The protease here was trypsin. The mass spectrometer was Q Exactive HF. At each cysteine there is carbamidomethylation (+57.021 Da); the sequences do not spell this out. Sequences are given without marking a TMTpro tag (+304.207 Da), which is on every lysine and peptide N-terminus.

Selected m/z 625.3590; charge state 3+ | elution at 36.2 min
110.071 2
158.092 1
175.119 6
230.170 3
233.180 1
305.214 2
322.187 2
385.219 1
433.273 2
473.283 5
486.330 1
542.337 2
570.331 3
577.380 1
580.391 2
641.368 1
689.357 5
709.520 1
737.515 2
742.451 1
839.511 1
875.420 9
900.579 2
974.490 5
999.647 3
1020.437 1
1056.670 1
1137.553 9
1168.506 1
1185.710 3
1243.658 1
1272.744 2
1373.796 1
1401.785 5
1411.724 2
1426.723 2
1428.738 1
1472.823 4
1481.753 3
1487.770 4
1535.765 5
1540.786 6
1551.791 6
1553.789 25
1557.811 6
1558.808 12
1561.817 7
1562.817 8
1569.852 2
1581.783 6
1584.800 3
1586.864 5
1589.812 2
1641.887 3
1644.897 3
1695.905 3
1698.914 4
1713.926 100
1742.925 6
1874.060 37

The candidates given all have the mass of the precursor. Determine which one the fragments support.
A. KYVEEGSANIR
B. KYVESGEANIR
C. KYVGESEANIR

It is C, KYVGESEANIR. Per candidate, the matched b and y ions number 11 for A, 12 for B and 15 for C.

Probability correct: 99%
Peak identities:
mz,ion
158.09,y1-NH3
175.12,y1
305.21,whole tag
385.22,y3-NH3
473.28,y4
689.36,y6
709.52,a1
737.52,b1
875.42,y8
900.58,b2
974.49,y9
999.65,b3
1056.67,b4
1137.55,y10
1185.71,b5
1272.74,b6
1373.80,a7
1401.79,b7
1472.82,b8
1569.85,b9-NH3
1586.86,b9
1874.06,prec